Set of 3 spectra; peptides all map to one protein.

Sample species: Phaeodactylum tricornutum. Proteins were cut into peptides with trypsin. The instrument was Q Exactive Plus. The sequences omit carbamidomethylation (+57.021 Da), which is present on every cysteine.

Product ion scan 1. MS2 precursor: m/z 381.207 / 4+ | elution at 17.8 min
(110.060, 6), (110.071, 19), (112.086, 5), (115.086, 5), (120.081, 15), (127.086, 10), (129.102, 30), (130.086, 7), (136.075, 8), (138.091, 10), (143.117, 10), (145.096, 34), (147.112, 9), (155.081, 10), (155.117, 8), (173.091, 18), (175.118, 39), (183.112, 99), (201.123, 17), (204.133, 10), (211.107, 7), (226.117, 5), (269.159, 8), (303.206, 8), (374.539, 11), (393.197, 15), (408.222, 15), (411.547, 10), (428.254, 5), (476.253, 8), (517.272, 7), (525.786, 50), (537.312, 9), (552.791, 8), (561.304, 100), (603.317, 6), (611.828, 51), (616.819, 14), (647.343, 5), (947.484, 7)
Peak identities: 175.118 y_1; 537.312 y_4; 269.159 y_4^2+; 476.253 y_7^2+; 525.786 y_8^2+; 561.304 y_9^2+; 374.539 y_9^3+; 611.828 y_10^2+; 408.222 y_10^3+; 647.343 y_11^2+; 517.272 y_8-NH3^2+; 552.791 y_9-NH3^2+; 603.317 y_10-NH3^2+; 211.107 b_2-H2O; 201.123 a_2; 145.096 int. AT-CO; 155.081 int. AT-H2O; 173.091 int. AT; 112.086 imm R-NH3; 120.081 imm F
Possible peptides:
1) EVATAVREESFKR (prob. 0.99)

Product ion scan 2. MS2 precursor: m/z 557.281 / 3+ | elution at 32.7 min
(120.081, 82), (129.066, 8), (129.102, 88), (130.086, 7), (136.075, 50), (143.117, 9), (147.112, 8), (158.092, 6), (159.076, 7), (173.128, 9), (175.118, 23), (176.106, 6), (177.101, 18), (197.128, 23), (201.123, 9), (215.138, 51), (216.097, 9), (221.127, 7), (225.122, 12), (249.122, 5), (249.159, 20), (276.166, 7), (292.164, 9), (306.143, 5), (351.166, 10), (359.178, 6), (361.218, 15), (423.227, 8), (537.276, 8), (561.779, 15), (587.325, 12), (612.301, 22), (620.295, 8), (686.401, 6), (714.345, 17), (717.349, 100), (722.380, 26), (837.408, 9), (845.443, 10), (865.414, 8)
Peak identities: 175.118 y_1; 361.218 y_3; 620.295 y_6; 717.349 y_7; 359.178 y_7^2+; 845.443 y_8; 423.227 y_8^2+; 561.779 y_11^2+; 612.301 y_12^2+; 714.345 y_14^2+; 158.092 y_1-NH3; 225.122 b_2-H2O; 215.138 a_2; 159.076 int. TG; 216.097 int. TGG; 221.127 int. FT-CO; 249.122 int. FT; 292.164 int. YK; 306.143 int. GFT; 120.081 imm F; 136.075 imm Y
Possible peptides:
1) EIGFTGGYKPGSDVSR (prob. 0.90)

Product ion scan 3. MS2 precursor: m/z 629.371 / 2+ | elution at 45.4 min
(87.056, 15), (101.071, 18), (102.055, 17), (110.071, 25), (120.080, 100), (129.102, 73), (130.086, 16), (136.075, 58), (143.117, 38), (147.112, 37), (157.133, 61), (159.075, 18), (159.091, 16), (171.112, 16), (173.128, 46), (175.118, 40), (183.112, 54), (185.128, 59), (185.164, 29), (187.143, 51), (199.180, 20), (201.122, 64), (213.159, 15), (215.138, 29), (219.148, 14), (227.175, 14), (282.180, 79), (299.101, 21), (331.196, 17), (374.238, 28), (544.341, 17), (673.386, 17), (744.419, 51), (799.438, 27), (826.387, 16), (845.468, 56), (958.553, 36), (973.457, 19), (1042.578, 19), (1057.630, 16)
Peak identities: 147.112 y_1; 374.238 y_3; 544.341 y_5; 673.386 y_6; 744.419 y_7; 845.468 y_8; 958.553 y_9; 1057.630 y_10; 201.122 b_2; 129.102 y_1-H2O; 130.086 y_1-NH3; 183.112 b_2-H2O; 282.180 b_3-H2O; 173.128 a_2; 87.056 imm N; 102.055 imm E
Possible peptides:
1) VTVLTAEAVNLK (prob. 0.90)

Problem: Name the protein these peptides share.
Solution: DUF1995 domain-containing protein (PHATRDRAFT_40199, B7GAR8).

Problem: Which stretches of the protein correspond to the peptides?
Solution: EIGFTGGYKPGSDVSR (95-110), VTVLTAEAVNLK (138-149), EVATAVREESFKR (266-278).

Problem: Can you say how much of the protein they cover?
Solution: Coverage: 41 of 291 residues, 14%.